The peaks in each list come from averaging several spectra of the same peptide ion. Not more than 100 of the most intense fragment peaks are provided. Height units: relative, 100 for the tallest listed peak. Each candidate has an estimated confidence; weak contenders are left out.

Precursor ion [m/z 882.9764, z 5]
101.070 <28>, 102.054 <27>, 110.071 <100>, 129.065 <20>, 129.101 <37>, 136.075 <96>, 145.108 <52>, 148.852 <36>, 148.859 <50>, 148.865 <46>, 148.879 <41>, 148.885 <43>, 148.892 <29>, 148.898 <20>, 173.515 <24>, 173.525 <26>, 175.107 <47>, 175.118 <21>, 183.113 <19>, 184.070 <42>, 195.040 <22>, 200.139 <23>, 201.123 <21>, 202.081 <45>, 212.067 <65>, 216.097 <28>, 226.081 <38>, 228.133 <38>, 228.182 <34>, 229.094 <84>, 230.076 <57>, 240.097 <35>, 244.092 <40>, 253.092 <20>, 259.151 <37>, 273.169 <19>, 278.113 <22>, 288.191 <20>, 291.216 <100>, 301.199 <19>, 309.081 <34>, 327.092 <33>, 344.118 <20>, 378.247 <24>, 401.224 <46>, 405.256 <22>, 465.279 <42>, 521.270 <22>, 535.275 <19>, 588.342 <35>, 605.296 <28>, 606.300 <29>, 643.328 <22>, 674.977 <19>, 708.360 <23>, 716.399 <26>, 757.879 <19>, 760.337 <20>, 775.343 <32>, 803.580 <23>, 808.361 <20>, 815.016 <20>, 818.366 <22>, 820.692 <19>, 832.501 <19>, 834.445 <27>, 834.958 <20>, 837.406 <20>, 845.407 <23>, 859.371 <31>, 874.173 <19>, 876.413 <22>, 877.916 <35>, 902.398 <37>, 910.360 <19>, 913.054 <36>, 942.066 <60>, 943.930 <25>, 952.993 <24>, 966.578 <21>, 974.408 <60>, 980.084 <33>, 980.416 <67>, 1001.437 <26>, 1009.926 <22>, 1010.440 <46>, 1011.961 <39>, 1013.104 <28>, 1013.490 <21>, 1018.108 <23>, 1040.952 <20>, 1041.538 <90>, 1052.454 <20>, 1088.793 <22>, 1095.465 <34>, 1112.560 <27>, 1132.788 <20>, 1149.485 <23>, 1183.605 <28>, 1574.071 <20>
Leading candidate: (+144.10)-QQDEEQNNDDINSYNYC(+57.02)NHMC(+57.02)NNK(+144.10)EQENESSK(+144.10)
Assignment confidence: very likely
Modified residues: an iTRAQ 4-plex tag on the N-terminus, carbamidomethylation on C17, carbamidomethylation on C21, an iTRAQ 4-plex tag on K24 and an iTRAQ 4-plex tag on K32; Elemental formula: C167[13C]9H268N53[15N]3O71S3; Theoretical neutral mass: 4409.8457 Da; Cleavages seen: 15 of 31; Order taken from the database: D3-Q6, N7-I11, Y14-N15, Y16-N18, H19-M20, C21-E25, N28-E29
Fragment annotation: 101.07 -> imm(Q), 102.05 -> imm(E), 110.07 -> imm(H), 136.08 -> imm(Y), 145.11 -> tag ion, 273.17 -> b1+, 291.22 -> y1+, 344.12 -> int NND, 378.25 -> y2+, 401.22 -> b2+, 465.28 -> y3+, 674.98 -> y14+++, 708.36 -> y5+, 820.69 -> y17+++, 837.41 -> y6+, 877.92 -> y12++, 902.40 -> b6+, 913.05 -> y19+++, 942.07 -> y20+++, 980.08 -> y21+++, 980.42 -> y21+++ iso1, 1011.96 -> y14++, 1149.49 -> b25+++

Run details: Species sampled: Plasmodium falciparum. The fragmentation method was HCD.